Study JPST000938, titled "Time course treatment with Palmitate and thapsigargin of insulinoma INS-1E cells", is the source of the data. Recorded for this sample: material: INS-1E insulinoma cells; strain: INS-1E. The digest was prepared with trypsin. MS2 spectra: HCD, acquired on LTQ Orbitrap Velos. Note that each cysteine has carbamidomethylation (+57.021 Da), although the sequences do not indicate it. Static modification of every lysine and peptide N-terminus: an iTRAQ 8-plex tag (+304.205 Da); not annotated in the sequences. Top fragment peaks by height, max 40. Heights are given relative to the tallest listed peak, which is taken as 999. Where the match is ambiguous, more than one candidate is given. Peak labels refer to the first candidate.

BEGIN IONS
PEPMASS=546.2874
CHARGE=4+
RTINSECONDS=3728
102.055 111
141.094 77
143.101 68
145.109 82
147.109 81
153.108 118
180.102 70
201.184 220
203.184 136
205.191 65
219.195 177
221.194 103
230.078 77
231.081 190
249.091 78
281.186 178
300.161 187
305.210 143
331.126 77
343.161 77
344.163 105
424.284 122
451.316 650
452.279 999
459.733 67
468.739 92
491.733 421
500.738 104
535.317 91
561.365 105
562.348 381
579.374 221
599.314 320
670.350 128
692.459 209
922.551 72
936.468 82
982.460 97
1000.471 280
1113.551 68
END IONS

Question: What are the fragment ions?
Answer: b1 = 452.28 | y1 = 451.32 | y2-NH3 = 562.35 | b2 = 599.31 | b6 = 1000.47 | y2 = 579.37 | y3 = 692.46 | internal M(ox)T-H2O = 231.08 | tag ion = 305.21 | b3 = 670.35 | a1 = 424.28 | imm. E = 102.06 | y2-H2O = 561.37 | b6-H2O = 982.46 | b2-CH4SO = 535.32 | b6-CH4SO = 936.47 | internal M(ox)T = 249.09 | internal ND = 230.08 | internal NDL = 343.16 | internal TND = 331.13 | y5 = 922.55 | b7 = 1113.55

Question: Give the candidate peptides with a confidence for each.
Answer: FM(ox)ATNDLM(ox)TELQK, probability 0.99